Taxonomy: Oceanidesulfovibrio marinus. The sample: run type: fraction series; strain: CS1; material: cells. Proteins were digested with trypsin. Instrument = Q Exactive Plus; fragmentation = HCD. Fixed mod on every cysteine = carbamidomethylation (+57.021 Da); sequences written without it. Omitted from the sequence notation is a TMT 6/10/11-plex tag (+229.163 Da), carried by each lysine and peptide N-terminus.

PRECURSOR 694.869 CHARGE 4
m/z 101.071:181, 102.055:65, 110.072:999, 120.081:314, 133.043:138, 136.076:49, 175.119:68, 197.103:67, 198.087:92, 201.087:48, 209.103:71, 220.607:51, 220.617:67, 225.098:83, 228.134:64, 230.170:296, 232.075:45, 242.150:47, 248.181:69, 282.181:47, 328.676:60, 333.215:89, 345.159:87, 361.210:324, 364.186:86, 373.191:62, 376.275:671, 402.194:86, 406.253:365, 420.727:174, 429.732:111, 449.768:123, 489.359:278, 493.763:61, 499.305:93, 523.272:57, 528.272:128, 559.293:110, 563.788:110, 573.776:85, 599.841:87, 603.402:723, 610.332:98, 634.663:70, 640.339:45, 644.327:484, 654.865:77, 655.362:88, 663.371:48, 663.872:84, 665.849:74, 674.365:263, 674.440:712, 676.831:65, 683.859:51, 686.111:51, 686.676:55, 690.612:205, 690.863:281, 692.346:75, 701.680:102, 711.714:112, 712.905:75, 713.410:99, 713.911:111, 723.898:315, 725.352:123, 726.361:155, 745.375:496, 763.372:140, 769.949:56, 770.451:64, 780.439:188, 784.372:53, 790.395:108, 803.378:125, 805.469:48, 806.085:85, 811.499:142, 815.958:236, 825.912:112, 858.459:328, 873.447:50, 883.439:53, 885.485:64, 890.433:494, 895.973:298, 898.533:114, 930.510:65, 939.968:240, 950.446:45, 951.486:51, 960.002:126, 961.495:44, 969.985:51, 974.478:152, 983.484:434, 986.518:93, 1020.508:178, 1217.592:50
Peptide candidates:
  MPADTLQCALVQAEVSHANIK with a sodium ion in place of a proton (+21.982 Da); the site is not settled (prob. 0.90)
Observed mass: 2775.447 Da
Marked peaks: {"y1": 376.275, "y2": 489.359, "y3": 603.402, "y4": 674.440, "y5": 811.499, "y5++": 406.253, "y6": 898.533, "y6++": 449.768, "y7++": 499.305, "y9++": 610.332, "y10++": 674.365, "y11++": 723.898, "y12++": 780.439, "y13++": 815.958, "y14++": 895.973, "y15++": 960.002, "y15+++": 640.339, "y17+++": 711.714, "y20+++": 806.085, "b1": 361.210, "b4": 644.327, "b5": 745.375, "b6": 858.459, "b7": 986.518, "b9": 1217.592, "y10-NH3++": 665.849, "y15-NH3++": 951.486, "a1": 333.215, "parent-NH3++++": 690.612, "internal SH-CO": 197.103, "internal HA": 209.103, "internal SH": 225.098, "internal VQ": 228.134, "internal CA": 232.075, "internal LQ": 242.150, "internal CAL": 345.159, "imm Q": 101.071, "imm H": 110.072, "imm C(cam)": 133.043, "cleaved tag": 230.170, "parent-NH3++++ isotope": 690.863}